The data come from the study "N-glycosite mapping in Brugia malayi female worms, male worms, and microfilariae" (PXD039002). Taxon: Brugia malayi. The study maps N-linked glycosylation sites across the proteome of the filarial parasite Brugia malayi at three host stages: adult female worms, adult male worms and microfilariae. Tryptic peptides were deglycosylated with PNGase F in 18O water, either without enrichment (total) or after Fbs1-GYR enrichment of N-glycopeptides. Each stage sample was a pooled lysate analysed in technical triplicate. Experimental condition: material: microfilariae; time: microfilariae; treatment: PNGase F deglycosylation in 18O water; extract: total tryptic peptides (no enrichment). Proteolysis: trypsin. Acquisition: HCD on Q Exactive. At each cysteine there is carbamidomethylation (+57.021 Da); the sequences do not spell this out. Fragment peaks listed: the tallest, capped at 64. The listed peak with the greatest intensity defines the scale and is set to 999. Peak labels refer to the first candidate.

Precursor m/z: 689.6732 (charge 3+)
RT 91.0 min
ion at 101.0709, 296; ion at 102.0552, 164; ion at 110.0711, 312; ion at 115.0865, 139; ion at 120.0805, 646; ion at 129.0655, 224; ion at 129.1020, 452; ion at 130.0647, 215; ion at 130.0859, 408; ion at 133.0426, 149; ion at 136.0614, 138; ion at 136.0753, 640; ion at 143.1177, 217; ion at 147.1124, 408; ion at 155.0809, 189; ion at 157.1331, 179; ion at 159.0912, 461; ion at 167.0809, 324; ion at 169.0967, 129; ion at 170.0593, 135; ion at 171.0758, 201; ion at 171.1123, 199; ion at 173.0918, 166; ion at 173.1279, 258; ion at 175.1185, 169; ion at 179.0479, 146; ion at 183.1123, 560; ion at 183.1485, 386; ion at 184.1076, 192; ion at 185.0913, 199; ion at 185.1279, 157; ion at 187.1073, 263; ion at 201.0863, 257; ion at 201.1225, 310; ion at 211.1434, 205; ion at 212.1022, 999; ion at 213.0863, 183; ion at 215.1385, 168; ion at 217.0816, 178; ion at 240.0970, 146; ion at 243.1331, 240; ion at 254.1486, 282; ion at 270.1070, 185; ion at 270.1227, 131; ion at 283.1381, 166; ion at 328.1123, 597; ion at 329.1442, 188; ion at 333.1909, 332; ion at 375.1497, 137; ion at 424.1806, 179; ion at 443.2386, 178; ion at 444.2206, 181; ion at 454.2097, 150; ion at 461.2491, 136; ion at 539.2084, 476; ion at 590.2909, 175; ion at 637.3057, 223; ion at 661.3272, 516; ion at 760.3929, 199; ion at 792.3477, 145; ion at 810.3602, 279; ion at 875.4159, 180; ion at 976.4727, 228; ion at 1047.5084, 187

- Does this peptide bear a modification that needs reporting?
  None.

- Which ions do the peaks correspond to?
  y_1 +K at 147.1124 | y_2 +W at 333.1909 | y_3 +Q at 461.2491 | y_4 +E at 590.2909 | y_5 +A at 661.3272 | y_6 +V at 760.3929 | y_7 +D at 875.4159 | y_8 +T at 976.4727 | y_9 +A at 1047.5084 | b_2 +LS at 201.1225 | b_8 at 810.3602 | y_1-18 at 129.1020 | y_1-17 at 130.0859 | y_3-18 at 443.2386 | y_3-17 at 444.2206 | b_2-18 at 183.1123 | b_3-18 at 254.1486 | b_8-18 at 792.3477 | a_2 at 173.1279 | APN internal at 283.1381 | PDD internal at 328.1123 | AEQ internal at 329.1442 | PNPD internal at 424.1806 | PNPDD internal at 539.2084 | immonium Q at 101.0709 | immonium E at 102.0552 | immonium W at 159.0912

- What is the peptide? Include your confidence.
  LSAPNPDDPLATDVAEQWK
ID confidence: very strong
Other candidates: n/a

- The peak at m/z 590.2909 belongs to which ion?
  m/z 590.2909 corresponds to y_4, i.e. the last 4 residues (EQWK), charge 1+.